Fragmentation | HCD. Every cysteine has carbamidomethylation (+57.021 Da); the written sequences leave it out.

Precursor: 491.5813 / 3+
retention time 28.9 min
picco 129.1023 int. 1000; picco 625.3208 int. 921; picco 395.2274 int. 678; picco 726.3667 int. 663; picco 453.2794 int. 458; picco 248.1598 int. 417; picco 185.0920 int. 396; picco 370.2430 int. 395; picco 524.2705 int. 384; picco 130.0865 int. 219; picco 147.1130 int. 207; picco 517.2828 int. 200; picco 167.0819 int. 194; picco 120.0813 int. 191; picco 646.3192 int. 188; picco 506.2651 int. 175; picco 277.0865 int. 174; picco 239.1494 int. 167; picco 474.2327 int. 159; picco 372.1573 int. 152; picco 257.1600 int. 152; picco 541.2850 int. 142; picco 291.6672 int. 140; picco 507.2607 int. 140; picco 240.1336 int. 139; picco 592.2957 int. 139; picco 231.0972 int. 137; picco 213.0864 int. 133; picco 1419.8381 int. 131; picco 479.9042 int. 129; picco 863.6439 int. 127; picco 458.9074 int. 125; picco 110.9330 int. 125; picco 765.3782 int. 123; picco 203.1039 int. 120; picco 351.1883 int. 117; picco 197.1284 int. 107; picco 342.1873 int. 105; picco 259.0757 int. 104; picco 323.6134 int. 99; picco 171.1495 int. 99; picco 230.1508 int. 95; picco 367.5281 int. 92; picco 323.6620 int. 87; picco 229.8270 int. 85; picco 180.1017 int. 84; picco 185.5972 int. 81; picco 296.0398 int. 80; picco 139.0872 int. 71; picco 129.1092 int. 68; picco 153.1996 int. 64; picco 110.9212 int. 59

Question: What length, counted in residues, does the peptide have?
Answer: It has 12 residues.

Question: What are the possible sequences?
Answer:
* KQLM[Oxidation]ETTTEFTK (near certain)

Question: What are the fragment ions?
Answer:
immonium F 120.0813
y1-H2O 129.1023
y1-NH3 130.0865
y1 147.1130
TT-H2O internal 185.0920
TT internal 203.1039
ET-H2O internal 213.0864
y2-H2O 230.1508
ET internal 231.0972
b2-H2O 239.1494
b2-NH3 240.1336
y2 248.1598
b2 257.1600
M[Oxidation]E-H2O internal 259.0757
M[Oxidation]E internal 277.0865
b5(2+) 323.6620
b3 370.2430
y3 395.2274
b4-CH4SO 453.2794
y4-H2O 506.2651
b4 517.2828
y4 524.2705
y5 625.3208
b5 646.3192
y6 726.3667

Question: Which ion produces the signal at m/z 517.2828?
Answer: The signal at m/z 517.2828 is annotated b4: the first 4 residues (KQLM), charge 1+.

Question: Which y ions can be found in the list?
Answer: y1, y2, y3, y4, y5 and y6.

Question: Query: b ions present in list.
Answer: b2, b3, b4 and b5.

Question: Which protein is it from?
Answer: Coiled-coil domain-containing protein 90B, mitochondrial (CCDC90B, Q9GZT6), residues 186 to 197.